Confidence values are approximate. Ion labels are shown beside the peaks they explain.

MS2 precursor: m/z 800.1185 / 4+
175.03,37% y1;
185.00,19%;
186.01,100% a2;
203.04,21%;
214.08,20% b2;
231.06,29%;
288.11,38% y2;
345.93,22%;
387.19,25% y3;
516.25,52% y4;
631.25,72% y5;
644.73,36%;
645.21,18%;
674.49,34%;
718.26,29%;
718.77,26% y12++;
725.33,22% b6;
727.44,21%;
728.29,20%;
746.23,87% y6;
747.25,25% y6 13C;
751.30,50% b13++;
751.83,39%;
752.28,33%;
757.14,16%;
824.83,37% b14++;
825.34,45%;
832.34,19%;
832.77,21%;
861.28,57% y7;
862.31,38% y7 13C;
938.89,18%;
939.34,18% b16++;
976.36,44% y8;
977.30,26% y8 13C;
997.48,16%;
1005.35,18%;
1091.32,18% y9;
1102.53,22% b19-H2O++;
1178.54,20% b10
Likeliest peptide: NVLELRPINEHGEFIDDDDDDDDEVLR
Est. probability: 99%
Explained intensity: 64%
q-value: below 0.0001
Source protein: Ferredoxin III (Tery_1885, Q114D3)
Location: 40-66
Taxon: Trichodesmium erythraeum
Precursor neutral mass: 3196.445 Da
Order not fixed by the main ion series: N1-V2, L3-R6, P7-E10, H11-E13

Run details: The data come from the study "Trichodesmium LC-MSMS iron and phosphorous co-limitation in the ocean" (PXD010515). The biological material was derived from Trichodesmium erythraeum IMS101. Conditions of this sample: strain: IMS101. Digestion protease: trypsin. Instrument = Orbitrap Fusion. Fragment masses are of low resolution, good to about 0.5 m/z.